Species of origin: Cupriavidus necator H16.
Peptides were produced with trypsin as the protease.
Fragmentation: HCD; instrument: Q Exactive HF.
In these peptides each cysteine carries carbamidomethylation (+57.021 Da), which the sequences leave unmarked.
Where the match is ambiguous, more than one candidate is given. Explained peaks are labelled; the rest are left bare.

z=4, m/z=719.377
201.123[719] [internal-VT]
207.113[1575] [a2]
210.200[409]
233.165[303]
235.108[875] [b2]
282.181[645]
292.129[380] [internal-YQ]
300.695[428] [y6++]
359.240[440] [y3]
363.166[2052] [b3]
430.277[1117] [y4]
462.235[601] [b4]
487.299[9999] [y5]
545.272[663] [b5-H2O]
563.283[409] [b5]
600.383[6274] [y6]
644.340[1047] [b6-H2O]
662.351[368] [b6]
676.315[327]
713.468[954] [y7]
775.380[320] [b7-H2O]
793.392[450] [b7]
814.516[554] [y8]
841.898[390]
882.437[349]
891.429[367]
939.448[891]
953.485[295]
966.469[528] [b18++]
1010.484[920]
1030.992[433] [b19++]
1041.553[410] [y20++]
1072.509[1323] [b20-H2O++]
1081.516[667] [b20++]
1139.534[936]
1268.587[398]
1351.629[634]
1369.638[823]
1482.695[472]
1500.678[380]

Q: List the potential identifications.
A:
  AYQVTVMPSGHKFEVAADETILGAALR [confident]

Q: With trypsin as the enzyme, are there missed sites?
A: 1; cleavage was missed after K12.